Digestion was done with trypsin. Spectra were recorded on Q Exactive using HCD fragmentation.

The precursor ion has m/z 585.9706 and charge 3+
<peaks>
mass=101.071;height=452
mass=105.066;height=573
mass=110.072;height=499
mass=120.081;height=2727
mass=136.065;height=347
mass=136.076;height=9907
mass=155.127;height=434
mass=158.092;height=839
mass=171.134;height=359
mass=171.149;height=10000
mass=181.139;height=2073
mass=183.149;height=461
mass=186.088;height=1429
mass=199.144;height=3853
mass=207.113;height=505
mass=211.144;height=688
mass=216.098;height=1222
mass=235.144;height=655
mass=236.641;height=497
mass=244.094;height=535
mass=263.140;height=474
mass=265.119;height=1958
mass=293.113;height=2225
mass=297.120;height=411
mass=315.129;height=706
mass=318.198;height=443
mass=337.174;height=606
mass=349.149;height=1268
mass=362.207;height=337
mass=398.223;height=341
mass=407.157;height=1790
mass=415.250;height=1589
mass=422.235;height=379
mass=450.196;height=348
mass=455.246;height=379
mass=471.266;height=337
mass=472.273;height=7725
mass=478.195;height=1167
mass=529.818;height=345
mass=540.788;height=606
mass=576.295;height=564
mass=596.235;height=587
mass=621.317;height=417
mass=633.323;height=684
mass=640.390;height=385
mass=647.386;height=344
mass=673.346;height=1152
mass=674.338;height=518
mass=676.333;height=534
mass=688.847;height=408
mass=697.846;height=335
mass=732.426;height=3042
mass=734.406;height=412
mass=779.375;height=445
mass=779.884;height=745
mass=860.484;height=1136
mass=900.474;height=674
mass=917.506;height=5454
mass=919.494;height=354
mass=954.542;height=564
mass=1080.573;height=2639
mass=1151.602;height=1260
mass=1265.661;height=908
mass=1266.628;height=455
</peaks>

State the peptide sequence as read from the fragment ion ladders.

The uncharged mass of the precursor at m/z 585.9706 (3+) is 1754.890 Da.

y series (read from the C-terminus; start 19.018, water plus a proton):
y1 181.139: +162.121 = R(+6.02)
y2 318.198: +137.059 = H
y3 415.250: +97.052 = P
y4 472.273: +57.023 = G
y6 732.426: +260.153 = a gap, perhaps F + L/I
y7 860.484: +128.058 = Q
y8 917.506: +57.022 = G
y9 1080.573: +163.067 = Y
y10 1151.602: +71.029 = A
y11 1265.661: +114.059 = N
Spacing between the final y ion and MH+: 490.24 = a gap (residues unknown)

b ions in order from the N-terminus, measured from a proton (1.007):
b2 199.144: +198.137 = perhaps V + V
b3 362.207: +163.063 = Y
b? 676.333: +314.126 = a gap, perhaps Q + W

Joining the ladders at b 362.207 and y 1265.661: 129.04 = E

These singly charged ions give only part of the sequence: <198.137>YENAYGQ<260.153>GPHR(+6).

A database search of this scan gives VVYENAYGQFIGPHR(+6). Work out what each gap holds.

198.137 = VV (calculated 198.137)
260.153 = FI (calculated 260.152)
Calculated mass 1754.884 Da; observed 1754.890 Da.

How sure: 99%
Ion assignments: 181.139 y1, 318.198 y2, 415.250 y3, 472.273 y4, 236.641 y4^2, 732.426 y6, 860.484 y7, 917.506 y8, 1080.573 y9, 540.788 y9^2, 1151.602 y10, 1265.661 y11, 633.323 y11^2, 697.846 y12^2, 779.375 y13^2, 199.144 b2, 362.207 b3, 676.333 b6, 398.223 y3-17, 455.246 y4-17, 422.235 y7-17^2, 900.474 y8-17, 688.847 y12-18^2, 1266.628 b11-18, 171.149 a2, 158.092 NA-28 internal, 186.088 NA internal, 216.098 EN-28 internal, 235.144 VY-28 internal, 244.094 EN internal, 263.140 VY internal, 265.119 YE-28 internal, 293.113 YE internal, 297.120 ENA-18 internal, 315.129 ENA internal, 349.149 NAY internal, 407.157 YEN internal, 478.195 YENA internal, 101.071 immonium Q, 110.072 immonium H, 120.081 immonium F, 136.076 immonium Y